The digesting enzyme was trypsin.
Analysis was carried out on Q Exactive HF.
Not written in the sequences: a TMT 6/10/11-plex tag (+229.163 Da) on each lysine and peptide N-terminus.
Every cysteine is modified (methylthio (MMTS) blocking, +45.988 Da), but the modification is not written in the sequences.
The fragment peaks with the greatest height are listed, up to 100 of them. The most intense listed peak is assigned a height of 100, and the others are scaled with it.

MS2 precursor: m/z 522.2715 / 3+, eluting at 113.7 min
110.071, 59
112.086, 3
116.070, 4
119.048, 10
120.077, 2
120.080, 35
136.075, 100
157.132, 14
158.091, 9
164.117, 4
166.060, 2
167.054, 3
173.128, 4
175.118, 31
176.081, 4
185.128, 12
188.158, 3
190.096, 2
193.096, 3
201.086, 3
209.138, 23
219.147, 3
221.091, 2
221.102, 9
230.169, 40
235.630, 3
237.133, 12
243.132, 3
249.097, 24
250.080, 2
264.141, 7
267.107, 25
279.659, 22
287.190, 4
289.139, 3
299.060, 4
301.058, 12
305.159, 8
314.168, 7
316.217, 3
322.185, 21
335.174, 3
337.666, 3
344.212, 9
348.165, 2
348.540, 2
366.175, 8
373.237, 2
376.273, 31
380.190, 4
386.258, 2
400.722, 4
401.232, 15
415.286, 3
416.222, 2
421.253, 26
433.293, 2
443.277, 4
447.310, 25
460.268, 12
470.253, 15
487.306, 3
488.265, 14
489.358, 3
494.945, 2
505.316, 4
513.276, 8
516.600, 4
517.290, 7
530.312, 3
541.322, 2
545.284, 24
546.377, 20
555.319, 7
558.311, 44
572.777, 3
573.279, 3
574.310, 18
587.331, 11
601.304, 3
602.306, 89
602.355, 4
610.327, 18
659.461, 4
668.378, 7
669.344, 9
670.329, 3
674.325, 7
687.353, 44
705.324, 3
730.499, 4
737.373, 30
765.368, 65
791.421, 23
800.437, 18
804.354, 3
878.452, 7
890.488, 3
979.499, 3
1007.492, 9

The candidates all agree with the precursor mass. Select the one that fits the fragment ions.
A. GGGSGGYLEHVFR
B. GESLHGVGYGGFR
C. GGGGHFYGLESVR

A = GGGSGGYLEHVFR. Matched fragment ions of the b and y series: 18 for A, 3 for B and 4 for C.

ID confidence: confident
Ion assignments:
110.07	immonium H
112.09	immonium R-NH3
120.08	immonium F
136.08	immonium Y
158.09	y_1-NH3
175.12	y_1
193.10	int. GY-CO
209.14	int. HV-CO
221.09	int. GY
230.17	cleaved tag
237.13	int. HV
243.13	int. LE
249.10	int. EH-H2O
267.11	int. EH
279.66	y_4++
287.19	b_1
305.16	y_2-NH3
316.22	a_2
322.19	y_2
335.17	y_5-H2O++
344.21	b_2
348.17	int. EHV-H2O
366.18	int. EHV
373.24	a_3
380.19	int. LEH
400.72	y_6++
401.23	b_3
421.25	y_3
460.27	a_4
470.25	b_4-H2O
488.27	b_4
516.60	precursor-NH3+++
517.29	a_5
545.28	b_5
558.31	y_4
572.78	b_10++
573.28	b_10++ isotope
574.31	a_6
602.31	b_6
669.34	y_5-H2O
670.33	y_5-NH3
687.35	y_5
737.37	a_7
765.37	b_7
800.44	y_6
878.45	b_8
979.50	a_9
1007.49	b_9